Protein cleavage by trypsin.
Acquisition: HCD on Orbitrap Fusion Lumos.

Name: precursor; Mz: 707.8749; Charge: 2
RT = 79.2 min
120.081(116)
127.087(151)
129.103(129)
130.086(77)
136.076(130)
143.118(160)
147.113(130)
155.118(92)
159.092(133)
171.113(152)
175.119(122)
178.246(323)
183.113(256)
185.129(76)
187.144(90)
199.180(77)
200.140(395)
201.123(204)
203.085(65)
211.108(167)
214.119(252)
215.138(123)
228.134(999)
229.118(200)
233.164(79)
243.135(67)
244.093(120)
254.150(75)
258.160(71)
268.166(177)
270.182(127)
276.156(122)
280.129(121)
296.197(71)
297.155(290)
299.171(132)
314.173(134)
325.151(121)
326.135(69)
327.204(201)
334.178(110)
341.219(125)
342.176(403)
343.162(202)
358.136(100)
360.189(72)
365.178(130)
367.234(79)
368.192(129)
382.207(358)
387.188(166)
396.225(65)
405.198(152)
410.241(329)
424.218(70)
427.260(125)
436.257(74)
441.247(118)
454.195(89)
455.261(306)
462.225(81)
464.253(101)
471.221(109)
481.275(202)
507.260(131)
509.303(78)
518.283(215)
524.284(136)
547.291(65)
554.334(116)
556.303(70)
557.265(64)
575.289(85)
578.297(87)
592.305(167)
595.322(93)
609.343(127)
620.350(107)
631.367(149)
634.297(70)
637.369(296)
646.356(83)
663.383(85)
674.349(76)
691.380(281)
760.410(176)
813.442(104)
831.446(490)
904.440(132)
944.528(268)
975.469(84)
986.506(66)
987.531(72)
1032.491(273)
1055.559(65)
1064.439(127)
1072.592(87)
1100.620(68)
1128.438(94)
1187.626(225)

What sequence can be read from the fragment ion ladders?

At charge 2+, a precursor m/z of 707.8749 gives a neutral mass of 1413.735 Da.

y series (read from the C-terminus; start 19.018, water plus a proton):
y1 147.113: +128.095 = K
y2 276.156: +129.043 = E
y3 405.198: +129.042 = E
y4 518.283: +113.085 = L/I
y5 631.367: +113.084 = L/I
y6 760.410: +129.043 = E
y7 831.446: +71.036 = A
y8 944.528: +113.082 = L/I
y9 1072.592: +128.064 = Q
y10 1187.626: +115.034 = D
From the end of the y ladder to the whole peptide (MH+): 227.12 = a gap, perhaps L/I + N, or Q + V

The b ladder begins at 1.007 (a proton) and is read from the N-terminus:
b2 228.134: +227.127 = a gap, perhaps A + R, or L/I + N, or Q + V
b3 343.162: +115.028 = D
b4 471.221: +128.059 = Q

These singly charged ions give only part of the sequence: [227.127]DQLAELLEEK. L = Leu or Ile.

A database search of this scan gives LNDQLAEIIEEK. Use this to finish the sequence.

LN weighs 227.127, for the gap of 227.127.
Whole peptide: calculated 1413.735 Da, measured 1413.735.

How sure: 99%
Peaks accounted for:
y1-18	129.103
y1-17	130.086
y1	147.113
a2	200.140
b2-17	211.108
b2	228.134
y2	276.156
internal LAE	314.173
b3-18	325.151
b3-17	326.135
b3	343.162
internal NDQ	358.136
y3-18	387.188
y3	405.198
b4-17	454.195
y8-17^2+	464.253
b4	471.221
y4	518.283
y5	631.367
y6	760.410
y7-18	813.442
y7	831.446
y8	944.528
y9-17	1055.559
y9	1072.592
y10	1187.626
Likely co-fragmented peptide: VAVIGAGNVAMDAAR, 2+, precursor 707.88. Ions: b2 171.113, y1 175.119, b3 270.182, y6 634.297, y10 975.469, y11 1032.491